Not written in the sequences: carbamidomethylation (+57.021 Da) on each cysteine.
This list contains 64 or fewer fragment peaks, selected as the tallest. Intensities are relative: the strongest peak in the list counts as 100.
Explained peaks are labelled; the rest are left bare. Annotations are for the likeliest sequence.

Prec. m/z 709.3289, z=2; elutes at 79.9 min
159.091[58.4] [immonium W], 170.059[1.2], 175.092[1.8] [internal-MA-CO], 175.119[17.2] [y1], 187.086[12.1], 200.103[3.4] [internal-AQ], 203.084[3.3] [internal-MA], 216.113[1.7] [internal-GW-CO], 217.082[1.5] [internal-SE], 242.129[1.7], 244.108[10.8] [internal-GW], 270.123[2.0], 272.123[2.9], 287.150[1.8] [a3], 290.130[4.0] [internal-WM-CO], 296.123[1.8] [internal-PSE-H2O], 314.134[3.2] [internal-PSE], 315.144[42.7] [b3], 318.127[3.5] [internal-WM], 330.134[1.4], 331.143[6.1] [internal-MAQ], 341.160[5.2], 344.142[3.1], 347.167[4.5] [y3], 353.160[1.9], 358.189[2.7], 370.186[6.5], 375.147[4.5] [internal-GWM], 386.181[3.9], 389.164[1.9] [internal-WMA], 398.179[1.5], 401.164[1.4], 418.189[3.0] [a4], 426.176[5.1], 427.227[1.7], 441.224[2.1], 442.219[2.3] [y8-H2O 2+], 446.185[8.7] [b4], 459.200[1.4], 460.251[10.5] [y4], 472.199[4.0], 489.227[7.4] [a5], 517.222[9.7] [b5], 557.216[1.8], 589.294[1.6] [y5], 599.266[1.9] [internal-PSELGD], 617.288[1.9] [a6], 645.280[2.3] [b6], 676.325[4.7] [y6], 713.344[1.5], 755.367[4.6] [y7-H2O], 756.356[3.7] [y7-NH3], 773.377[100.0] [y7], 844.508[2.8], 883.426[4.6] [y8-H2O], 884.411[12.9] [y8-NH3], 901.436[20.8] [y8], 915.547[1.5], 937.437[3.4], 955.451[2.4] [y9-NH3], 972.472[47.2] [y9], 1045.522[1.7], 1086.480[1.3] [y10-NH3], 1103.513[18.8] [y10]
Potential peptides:
1) AGWMAQPSELGDR (prob. 0.99)
Modified residues: none | Chemical formula: C60H92N18O20S | Precursor error: -1.7 ppm | Matched intensity: 86% | Taxon: Ruegeria pomeroyi

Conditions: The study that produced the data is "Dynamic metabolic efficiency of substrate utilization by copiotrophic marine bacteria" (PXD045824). Species listed for the study: Alteromonas macleodii and Ruegeria pomeroyi DSS-3. Experimental condition: strain: DSS-3; material: cells; medium: acetate. The proteins underwent trypsin digestion. Source instrument: Orbitrap Fusion.